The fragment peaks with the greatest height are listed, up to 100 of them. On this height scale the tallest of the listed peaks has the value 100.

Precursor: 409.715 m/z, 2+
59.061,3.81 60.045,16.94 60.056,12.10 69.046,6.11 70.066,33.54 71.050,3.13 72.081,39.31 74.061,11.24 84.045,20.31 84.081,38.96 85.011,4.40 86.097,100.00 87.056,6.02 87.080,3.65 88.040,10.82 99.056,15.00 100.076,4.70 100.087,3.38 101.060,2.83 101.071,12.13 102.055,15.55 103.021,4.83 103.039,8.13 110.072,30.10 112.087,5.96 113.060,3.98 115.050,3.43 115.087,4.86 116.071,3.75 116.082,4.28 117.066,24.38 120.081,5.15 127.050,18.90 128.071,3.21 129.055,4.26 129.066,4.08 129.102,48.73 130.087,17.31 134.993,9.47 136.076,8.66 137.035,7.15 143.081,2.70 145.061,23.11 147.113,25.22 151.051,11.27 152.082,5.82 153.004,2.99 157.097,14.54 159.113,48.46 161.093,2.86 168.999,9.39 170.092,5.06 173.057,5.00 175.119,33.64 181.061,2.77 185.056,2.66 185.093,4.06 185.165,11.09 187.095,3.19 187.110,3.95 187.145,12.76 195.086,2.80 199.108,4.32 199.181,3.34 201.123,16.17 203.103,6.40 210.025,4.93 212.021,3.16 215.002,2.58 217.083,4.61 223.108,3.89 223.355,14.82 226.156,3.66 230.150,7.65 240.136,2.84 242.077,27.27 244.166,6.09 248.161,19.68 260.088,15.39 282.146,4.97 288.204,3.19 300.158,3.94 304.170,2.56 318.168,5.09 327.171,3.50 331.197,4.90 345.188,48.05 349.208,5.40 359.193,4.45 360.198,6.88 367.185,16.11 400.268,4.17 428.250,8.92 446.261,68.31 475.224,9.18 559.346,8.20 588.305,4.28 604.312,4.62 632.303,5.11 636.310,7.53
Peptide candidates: {"GSDIPTTK": "99%"}
Calculated monoisotopic mass: 817.4181 Da; Cleavages seen: 6 of 7; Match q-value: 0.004; Source protein: Asparagine synthetase [glutamine-hydrolyzing] 1 (ASN1, P49089); Location: 515-522; Organism: Saccharomyces cerevisiae; Observed mass: 817.415 Da
Fragment assignments: imm S at 60.045, imm P at 70.066, imm T at 74.061, imm K-NH3 at 84.081, imm L/I at 86.097, imm D at 88.040, a2 at 117.066, b2-H2O at 127.050, y1-H2O at 129.102, y1-NH3 at 130.087, b2 at 145.061, y1 at 147.113, y2-H2O at 230.150, b3-H2O at 242.077, y2 at 248.161, b3 at 260.088, PTT-H2O internal at 282.146, PTT internal at 300.158, y3-H2O at 331.197, y3 at 349.208, y4-H2O at 428.250, y4 at 446.261, y5 at 559.346

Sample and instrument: Organisms in this study: Chlamydomonas reinhardtii and Saccharomyces cerevisiae. Yeast grown in full glucose medium, glass-bead lysis, GFP-Trap pull-down, on-bead trypsin digest, C18 stage tips; 30 cm C18 column, 90 min gradient, Q Exactive HF, data-dependent top15 HCD. Conditions of this sample: material: cell lysate; medium: full medium with 2% glucose; extract: GFP-Trap co-immunoprecipitation, on-bead tryptic digest. Proteolysis: trypsin. Recorded on Q Exactive HF. Note that fragments of known charge are reported as if singly charged.